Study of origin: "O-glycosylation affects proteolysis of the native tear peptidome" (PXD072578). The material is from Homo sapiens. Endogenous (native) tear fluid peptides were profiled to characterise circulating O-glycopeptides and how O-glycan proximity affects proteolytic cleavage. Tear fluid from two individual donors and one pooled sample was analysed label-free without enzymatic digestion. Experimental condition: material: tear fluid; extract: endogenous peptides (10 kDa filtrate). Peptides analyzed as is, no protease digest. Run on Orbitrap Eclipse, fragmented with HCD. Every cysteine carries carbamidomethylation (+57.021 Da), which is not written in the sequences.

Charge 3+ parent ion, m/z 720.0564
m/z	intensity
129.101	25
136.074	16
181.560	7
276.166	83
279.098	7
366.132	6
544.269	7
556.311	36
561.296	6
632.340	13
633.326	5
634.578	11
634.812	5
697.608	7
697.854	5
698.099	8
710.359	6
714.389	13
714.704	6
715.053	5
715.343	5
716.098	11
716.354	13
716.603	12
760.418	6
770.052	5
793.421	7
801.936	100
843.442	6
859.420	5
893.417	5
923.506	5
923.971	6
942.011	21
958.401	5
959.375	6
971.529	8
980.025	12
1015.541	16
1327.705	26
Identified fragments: 276.166: y2; 561.296: y5; 632.340: y6; 801.936: y14^2; 980.025: y17^2; 1015.541: y18^2; 556.311: b5; 942.011: b17^2; 544.269: y5-17; 793.421: y14-17^2; 714.389: prec-17^3
Ranking:
* KAIQDPRLFAEEKAVADTR | 0.90
Mods: none; Formula: C94H156N28O30; Cleavages seen: 6 of 18; Protein: Polymeric immunoglobulin receptor (PIGR, P01833); Position in protein: 597-615; Organism: Homo sapiens; Order not shown by the fragments: I3-D5, P6-K13, V15-D17, T18-R19